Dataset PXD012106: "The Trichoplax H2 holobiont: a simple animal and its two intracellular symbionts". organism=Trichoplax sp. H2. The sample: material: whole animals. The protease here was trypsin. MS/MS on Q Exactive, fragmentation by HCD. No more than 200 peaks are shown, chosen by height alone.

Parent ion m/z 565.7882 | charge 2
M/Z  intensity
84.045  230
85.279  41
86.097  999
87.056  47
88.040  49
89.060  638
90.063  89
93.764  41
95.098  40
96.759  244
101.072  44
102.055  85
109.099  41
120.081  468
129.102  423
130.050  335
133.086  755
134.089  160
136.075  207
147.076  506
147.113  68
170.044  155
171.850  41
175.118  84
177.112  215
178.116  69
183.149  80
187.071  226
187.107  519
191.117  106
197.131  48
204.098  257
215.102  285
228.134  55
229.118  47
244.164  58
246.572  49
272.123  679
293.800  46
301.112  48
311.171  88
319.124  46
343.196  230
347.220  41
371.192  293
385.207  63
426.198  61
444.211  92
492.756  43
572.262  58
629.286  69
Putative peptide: DVGVLGGTLDGQ - secure
Modifications: none | Molecular formula: C47H79N13O19 | Share of listed intensity explained: 51% | Backbone bonds with an ion: 6 of 11 | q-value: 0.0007 | Source protein: L-dopachrome isomerase (TRIADDRAFT_53604, B3RPN6) | Residues the ladder does not order: D1-V2, L5-L9
Fragment matches:
84.045	Imm-Q-NH3
86.097	Imm-L/I
88.040	a1
101.072	Imm-Q
130.050	y1-NH3
147.076	y1
187.071	y2-NH3
187.107	a2
204.098	y2
215.102	b2
228.134	internal-LGG
229.118	internal-LD
272.123	b3
301.112	y3-H2O
319.124	y3
343.196	a4
371.192	b4
572.262	y6-H2O
629.286	y7-H2O